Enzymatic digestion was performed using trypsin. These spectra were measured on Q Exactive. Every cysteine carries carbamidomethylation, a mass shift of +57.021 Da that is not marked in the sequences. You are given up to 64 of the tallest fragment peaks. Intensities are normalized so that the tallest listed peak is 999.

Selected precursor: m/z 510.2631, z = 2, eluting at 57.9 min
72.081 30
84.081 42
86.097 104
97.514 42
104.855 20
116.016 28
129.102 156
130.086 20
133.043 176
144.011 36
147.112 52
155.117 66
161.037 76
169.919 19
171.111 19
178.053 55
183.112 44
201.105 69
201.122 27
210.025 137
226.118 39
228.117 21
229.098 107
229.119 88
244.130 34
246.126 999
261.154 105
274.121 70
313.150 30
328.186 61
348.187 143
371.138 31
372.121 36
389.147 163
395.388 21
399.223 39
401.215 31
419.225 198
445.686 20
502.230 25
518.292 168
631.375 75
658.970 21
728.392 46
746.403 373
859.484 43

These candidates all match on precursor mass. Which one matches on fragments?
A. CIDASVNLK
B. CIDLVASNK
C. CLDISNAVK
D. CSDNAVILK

Chosen: B (CIDLVASNK).

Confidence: confident
Labelled peaks: y1 (147.11), y2 (261.15), y3 (348.19), y4 (419.23), y5 (518.29), y6 (631.38), y7 (746.40), y8 (859.48), b2 (274.12), b3 (389.15), b4 (502.23), y1-H2O (129.10), y1-NH3 (130.09), y2-NH3 (244.13), y4-H2O (401.22), y7-H2O (728.39), b3-H2O (371.14), a1 (133.04), a2 (246.13), internal VA (171.11), internal ID-CO (201.12), internal ID (229.12), internal DLV (328.19), internal DLVA (399.22), imm V (72.08), imm K-NH3 (84.08), imm L/I (86.10)